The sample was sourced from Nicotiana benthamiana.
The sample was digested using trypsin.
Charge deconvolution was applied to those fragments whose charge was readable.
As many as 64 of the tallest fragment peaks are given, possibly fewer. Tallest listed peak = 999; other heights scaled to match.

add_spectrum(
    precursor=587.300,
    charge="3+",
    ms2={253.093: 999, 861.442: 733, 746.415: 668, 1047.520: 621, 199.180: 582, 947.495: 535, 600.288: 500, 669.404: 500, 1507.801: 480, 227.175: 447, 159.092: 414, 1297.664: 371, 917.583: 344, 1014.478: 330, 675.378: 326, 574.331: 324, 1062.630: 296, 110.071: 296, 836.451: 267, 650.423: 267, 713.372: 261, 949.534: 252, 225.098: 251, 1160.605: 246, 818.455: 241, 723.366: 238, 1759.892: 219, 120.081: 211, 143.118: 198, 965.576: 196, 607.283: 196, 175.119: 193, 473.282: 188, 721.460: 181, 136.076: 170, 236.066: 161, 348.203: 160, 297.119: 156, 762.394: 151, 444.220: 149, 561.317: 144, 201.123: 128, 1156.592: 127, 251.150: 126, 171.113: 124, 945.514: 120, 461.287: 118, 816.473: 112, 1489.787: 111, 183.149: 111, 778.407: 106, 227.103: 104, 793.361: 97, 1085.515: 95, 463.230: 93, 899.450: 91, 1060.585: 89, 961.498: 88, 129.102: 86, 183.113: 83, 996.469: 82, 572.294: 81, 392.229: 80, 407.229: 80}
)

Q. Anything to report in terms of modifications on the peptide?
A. No, none to report.

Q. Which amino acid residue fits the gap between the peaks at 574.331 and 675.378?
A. The difference is 101.047, which corresponds to threonine (T), residue mass 101.048.

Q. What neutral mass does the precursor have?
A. 1758.878 Da = 3 × (m/z − 1.00728).

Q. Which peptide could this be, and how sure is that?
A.
* DHPIHLWDATTGQLR, secure, 99%

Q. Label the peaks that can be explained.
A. imm. H at 110.07; imm. W at 159.09; y1 at 175.12; a2 at 225.10; int IH at 251.15; b2 at 253.09; int HPI at 348.20; int PIHL at 461.29; b4 at 463.23; y4 at 473.28; y10-NH3++ at 572.29; y5 at 574.33; b5 at 600.29; y6 at 675.38; b6 at 713.37; y7 at 746.42; int PIHLWD at 762.39; y8 at 861.44; b7 at 899.45; b8-H2O at 996.47; b8 at 1014.48; y9 at 1047.52; b9 at 1085.52; y10 at 1160.61; y11 at 1297.66; y13-H2O at 1489.79; y13 at 1507.80; p at 1759.89

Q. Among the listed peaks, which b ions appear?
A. b2, b4, b5, b6, b7, b8 and b9.